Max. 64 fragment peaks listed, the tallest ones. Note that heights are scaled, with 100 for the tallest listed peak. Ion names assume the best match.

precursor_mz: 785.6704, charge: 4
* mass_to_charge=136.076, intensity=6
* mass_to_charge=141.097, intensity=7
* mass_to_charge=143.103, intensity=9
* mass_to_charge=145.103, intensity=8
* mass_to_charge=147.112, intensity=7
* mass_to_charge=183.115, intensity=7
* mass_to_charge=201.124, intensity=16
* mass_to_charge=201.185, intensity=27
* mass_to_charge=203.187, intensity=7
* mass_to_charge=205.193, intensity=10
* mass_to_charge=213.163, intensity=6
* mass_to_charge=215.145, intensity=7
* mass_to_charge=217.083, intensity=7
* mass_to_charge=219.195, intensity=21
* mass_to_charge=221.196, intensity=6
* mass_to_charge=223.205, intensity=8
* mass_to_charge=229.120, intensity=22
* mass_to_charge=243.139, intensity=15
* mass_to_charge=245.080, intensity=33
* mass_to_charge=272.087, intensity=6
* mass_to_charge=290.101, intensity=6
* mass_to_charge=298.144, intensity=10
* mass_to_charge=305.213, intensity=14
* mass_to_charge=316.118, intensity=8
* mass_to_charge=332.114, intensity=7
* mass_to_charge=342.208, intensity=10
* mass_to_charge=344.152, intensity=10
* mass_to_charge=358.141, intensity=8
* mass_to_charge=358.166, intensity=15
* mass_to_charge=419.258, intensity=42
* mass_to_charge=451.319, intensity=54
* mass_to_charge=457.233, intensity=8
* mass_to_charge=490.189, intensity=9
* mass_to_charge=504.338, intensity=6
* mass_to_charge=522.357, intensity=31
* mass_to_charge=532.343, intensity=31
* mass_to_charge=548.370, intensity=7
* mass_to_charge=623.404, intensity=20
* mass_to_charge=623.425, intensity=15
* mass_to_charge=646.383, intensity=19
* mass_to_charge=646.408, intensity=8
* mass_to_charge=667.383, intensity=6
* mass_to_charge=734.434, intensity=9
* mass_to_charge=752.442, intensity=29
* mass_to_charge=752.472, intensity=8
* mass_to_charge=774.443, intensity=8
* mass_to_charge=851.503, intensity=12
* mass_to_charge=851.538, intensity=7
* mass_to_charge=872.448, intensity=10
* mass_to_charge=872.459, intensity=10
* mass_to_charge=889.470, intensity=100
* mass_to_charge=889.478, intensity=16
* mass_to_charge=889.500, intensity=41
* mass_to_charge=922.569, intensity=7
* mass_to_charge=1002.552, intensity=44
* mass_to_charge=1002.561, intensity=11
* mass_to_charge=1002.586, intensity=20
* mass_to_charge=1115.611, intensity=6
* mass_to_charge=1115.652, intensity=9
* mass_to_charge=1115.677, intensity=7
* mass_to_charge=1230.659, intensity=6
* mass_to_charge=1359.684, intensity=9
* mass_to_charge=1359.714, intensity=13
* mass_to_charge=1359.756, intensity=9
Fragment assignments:
  889.470 b_5
  451.319 y_1
  1002.552 b_6
  419.258 b_1
  522.357 y_2
  532.343 b_2
  752.442 y_4
  229.120 internal-DI
  623.404 y_3
  646.383 b_3
  201.124 internal-DI-CO
  305.213 whole tag
  1359.714 b_9
  851.503 y_5
  872.448 b_5-NH3
  1115.652 b_7
  734.434 y_4-H2O
  457.233 internal-DILD
  774.443 b_4
  922.569 y_6
  290.101 internal-SSD
  504.338 a_2
  272.087 internal-SSD-H2O
  1230.659 b_8
Top candidate: (+304.21)-NLNQDILDEVIEVSSDEAVETAK(+304.21)
ID confidence: 0.99
Chemical formula: C120[13C]14H223N33[15N]2O50 | Theoretical neutral mass: 3138.6393 Da | Mass error: +4.2 ppm | Matched intensity: 54% | Backbone bonds with an ion: 15 of 22 | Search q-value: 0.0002 | Observed mass: 3138.652 Da | Order not shown by the fragments: V10-E17

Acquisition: Species sampled: Arachis hypogaea. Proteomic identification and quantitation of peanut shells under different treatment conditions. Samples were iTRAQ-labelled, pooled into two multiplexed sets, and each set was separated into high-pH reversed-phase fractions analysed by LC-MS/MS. Conditions of this sample: run type: fraction series; material: shell; extract: high-pH reversed-phase peptide fraction; itraq channels: mixed treatment conditions. Enzymatic digestion was performed using trypsin. Instrument = TripleTOF 5600.